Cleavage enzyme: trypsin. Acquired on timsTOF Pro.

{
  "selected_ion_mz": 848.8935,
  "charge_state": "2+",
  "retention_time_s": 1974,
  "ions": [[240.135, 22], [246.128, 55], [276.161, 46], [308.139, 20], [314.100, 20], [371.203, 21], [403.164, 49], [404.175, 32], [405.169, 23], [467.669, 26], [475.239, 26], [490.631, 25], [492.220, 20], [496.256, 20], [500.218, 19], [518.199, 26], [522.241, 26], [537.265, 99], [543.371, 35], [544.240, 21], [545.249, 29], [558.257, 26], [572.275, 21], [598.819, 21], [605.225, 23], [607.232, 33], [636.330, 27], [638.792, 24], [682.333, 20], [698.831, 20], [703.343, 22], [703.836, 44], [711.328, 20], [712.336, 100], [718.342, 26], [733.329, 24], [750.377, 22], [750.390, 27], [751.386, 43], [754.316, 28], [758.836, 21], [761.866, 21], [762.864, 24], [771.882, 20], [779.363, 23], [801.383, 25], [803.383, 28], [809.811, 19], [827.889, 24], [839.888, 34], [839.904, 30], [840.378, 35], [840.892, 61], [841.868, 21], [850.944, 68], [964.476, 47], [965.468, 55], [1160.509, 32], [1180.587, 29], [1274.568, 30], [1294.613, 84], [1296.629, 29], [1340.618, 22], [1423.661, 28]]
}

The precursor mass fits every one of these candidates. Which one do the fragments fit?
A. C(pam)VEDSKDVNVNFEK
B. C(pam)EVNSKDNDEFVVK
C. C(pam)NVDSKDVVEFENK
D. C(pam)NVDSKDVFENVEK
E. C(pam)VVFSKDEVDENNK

A, C(pam)VEDSKDVNVNFEK. Compare the matched b and y ions: 15 for A, 5 for B, 3 for C, 2 for D and 4 for E.

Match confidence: very high, 99%
Explained peaks:
712.34,y12++
537.27,y4
1294.61,y11
246.13,a2
403.16,b3
964.48,y8
703.84,y12-NH3++
840.38,p-NH3++
839.89,p-H2O++
1160.51,b10
1274.57,b11
1423.66,y12
636.33,y5
518.20,b4
733.33,b6
605.23,b5
703.34,y12-H2O++
750.38,y6
761.87,y13++
711.33,b12++